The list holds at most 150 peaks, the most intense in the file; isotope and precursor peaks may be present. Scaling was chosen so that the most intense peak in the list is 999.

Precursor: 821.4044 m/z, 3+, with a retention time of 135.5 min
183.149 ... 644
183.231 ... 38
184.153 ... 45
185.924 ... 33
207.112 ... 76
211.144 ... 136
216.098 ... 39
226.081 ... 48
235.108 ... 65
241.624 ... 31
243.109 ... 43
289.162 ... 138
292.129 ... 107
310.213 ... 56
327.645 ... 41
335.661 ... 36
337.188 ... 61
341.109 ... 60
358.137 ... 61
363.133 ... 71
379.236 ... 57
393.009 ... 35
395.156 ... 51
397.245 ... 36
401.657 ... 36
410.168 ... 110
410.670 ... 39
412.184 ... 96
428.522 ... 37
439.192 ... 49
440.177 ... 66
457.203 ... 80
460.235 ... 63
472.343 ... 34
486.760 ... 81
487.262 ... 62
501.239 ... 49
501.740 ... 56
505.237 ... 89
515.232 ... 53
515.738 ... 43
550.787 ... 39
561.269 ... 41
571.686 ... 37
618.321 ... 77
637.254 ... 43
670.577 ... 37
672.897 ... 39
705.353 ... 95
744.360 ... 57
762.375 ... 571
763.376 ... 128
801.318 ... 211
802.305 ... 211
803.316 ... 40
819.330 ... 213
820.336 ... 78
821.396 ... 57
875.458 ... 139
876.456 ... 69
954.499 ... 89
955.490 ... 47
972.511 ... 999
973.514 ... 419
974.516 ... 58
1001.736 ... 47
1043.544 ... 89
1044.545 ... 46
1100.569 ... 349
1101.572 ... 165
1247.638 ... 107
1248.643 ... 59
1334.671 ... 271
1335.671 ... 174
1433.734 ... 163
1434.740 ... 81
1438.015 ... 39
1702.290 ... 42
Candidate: QNDVSQM(ox)PIVSFGAPIGSISENR [firm]
PTMs: oxidation on M7
Share of listed intensity explained: 83%
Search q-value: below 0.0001
Protein match: Cysteine synthase/cystathionine beta-synthase family protein (CT1921, Q8KB68)
Neutral mass: 2461.191 Da
Order not fixed by the main ion series: Q1-N2, S5-M7, P8-I9, S20-E21, N22-R23
Labelled peaks: 289.162 is y2; 505.237 is y4; 618.321 is y5; 705.353 is y6; 762.375 is y7; 875.458 is y8; 972.511 is y9; 486.760 is y9++; 1043.544 is y10; 1100.569 is y11; 550.787 is y11++; 1247.638 is y12; 1334.671 is y13; 1433.734 is y14; 243.109 is b2; 358.137 is b3; 457.203 is b4; 819.330 is b7; 744.360 is y7-H2O; 954.499 is y9-H2O; 955.490 is y9-NH3; 226.081 is b2-NH3; 341.109 is b3-NH3; 439.192 is b4-H2O; 440.177 is b4-NH3; 801.318 is b7-H2O; 802.305 is b7-NH3; 183.149 is internal PI-CO; 207.112 is internal SF-CO; 211.144 is internal PI; 216.098 is internal SQ; 235.108 is internal SF; 292.129 is internal SFG; 310.213 is internal PIV; 363.133 is internal SQM(ox); 397.245 is internal PIVS; 184.153 is internal PI-CO iso1; 487.262 is y9++ iso1; 763.376 is y7 iso1; 820.336 is b7 iso1; 876.456 is y8 iso1; 973.514 is y9 iso1; 974.516 is y9 iso2; 1044.545 is y10 iso1; 1101.572 is y11 iso1; 1248.643 is y12 iso1; 1335.671 is y13 iso1; 1434.740 is y14 iso1

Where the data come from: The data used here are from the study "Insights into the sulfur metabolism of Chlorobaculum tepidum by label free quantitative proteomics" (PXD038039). Sample from Chlorobaculum tepidum TLS. Label-free proteomics of the green sulfur bacterium Chlorobaculum tepidum at different metabolic states: sulfur production (10 h), start (20 h) and end (40 h) of sulfur consumption after incubation. Whole cell lysates and purified extracellular sulfur globules were analysed. Peptides were generated by digestion with trypsin. MS2 fragmentation method: HCD.